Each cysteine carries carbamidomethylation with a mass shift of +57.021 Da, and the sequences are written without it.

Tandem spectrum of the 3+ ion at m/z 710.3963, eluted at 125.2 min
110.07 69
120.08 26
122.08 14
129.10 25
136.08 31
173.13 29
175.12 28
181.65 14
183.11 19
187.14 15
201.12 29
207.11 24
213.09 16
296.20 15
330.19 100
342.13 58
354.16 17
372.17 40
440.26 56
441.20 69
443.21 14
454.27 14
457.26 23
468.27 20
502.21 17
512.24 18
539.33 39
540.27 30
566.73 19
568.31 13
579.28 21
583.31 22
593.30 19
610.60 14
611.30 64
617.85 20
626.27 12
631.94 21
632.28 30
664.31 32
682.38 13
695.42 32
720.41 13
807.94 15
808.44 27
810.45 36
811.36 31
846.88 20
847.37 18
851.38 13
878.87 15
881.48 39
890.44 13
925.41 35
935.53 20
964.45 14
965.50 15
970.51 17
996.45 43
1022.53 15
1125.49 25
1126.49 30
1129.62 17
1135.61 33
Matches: {"AEPPVRDVTGLIADGVVPPAR": "90%"}
Formula: C94H157N27O29; Theoretical neutral mass: 2128.1641 Da; Bond coverage: 8 of 20; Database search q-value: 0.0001
Annotation:
175.12: y1
440.26: y4
539.33: y5
568.31: b11^2
695.42: y7
810.45: y8
881.48: y9
1022.53: b10
1135.61: b11
Probable co-eluting peptide: AYHAM(+15.99)SSTHEANTMAMMAR (3+, m/z 709.63): b3 372.17, b4 443.21, y5 579.28, y7 811.36, y8 925.41, y9 996.45, y10 1125.49

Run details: The sample was obtained from Mycobacterium tuberculosis H37Rv. Cleavage enzyme: trypsin. Instrument = Orbitrap Eclipse.